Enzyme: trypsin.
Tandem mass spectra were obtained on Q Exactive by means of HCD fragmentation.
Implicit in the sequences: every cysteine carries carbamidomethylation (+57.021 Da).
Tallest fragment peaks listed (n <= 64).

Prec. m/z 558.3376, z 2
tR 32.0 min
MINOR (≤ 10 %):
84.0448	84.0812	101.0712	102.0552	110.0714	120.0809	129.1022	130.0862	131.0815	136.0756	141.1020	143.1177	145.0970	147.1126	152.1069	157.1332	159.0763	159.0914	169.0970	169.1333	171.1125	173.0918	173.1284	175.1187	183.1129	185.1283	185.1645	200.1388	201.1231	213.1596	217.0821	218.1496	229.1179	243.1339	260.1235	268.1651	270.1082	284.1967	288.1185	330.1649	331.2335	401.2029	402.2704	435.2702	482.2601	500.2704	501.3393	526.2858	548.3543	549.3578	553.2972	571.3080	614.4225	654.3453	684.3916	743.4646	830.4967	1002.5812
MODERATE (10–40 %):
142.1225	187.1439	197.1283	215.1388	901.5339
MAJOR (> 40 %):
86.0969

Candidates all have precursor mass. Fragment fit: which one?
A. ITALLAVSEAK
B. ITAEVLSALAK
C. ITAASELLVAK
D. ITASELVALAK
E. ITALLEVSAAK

D

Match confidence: secure
Labelled peaks: 84.0448 is E-18 immonium, 84.0812 is K-17 immonium, 86.0969 is L/I immonium, 102.0552 is E immonium, 129.1022 is y1-18, 130.0862 is y1-17, 131.0815 is internal AS-28, 143.1177 is internal VA-28, 145.0970 is internal TA-28, 147.1126 is y1, 157.1332 is internal AL-28, 159.0763 is internal AS, 171.1125 is internal VA, 173.0918 is internal TA, 185.1283 is internal AL, 185.1645 is internal LV-28, 187.1439 is a2, 197.1283 is b2-18, 200.1388 is y2-18, 201.1231 is y2-17, 213.1596 is internal LV, 215.1388 is b2, 217.0821 is internal SE, 218.1496 is y2, 243.1339 is internal EL, 260.1235 is internal TAS, 268.1651 is b3-18, 270.1082 is internal ASE-18, 284.1967 is internal LVA, 288.1185 is internal ASE, 330.1649 is internal SEL, 331.2335 is y3, 401.2029 is internal ASEL, 402.2704 is y4, 501.3393 is y5, 614.4225 is y6, 743.4646 is y7, 830.4967 is y8, 901.5339 is y9, 1002.5812 is y10